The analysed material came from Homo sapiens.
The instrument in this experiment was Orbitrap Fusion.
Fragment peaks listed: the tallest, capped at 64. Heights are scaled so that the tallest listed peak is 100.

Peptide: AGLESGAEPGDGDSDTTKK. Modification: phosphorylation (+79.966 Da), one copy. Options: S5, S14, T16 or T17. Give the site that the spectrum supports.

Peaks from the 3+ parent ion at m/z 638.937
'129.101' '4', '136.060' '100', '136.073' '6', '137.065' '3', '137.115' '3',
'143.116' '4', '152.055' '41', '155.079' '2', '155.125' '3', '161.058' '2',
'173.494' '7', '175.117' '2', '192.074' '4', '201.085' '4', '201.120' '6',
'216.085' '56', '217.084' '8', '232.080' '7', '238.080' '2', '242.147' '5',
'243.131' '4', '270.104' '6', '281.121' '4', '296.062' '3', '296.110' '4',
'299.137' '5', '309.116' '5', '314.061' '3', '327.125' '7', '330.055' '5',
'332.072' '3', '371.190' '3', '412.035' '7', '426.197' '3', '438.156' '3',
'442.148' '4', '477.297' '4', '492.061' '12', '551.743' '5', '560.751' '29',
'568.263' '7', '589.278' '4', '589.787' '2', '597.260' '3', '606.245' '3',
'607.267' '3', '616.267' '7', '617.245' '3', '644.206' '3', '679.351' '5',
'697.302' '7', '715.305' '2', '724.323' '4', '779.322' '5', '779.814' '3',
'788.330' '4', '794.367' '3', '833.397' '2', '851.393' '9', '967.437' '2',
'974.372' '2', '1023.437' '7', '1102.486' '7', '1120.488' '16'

Ion evidence (y11++ at 560.751, y6 at 679.351 and y11 at 1120.488) fits S5, not S14. A fit to y11++ at 560.751, y6 at 679.351 and y11 at 1120.488 is obtained with S5 and not with T16. The fragment evidence, y11++ at 560.751, y6 at 679.351 and y11 at 1120.488, agrees with S5 but not with T17. S5 is the modified position, so the peptide reads AGLES(ph)GAEPGDGDSDTTKK.

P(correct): 0.99
Ions assigned: 477.297: y4; 679.351: y6; 794.367: y7; 851.393: y8; 426.197: y8++; 1023.437: y10; 1120.488: y11; 560.751: y11++; 242.147: b3; 371.190: b4; 129.101: y1-H2O; 833.397: y8-H2O; 1102.486: y11-H2O; 551.743: y11-H2O++; 616.267: y12-H2O++; 788.330: y16-H3PO4++; 568.263: b7-H3PO4; 697.302: b8-H3PO4; 270.104: int(PGD); 296.062: int(S(ph)GA); 327.125: int(PGDG); 442.148: int(PGDGD)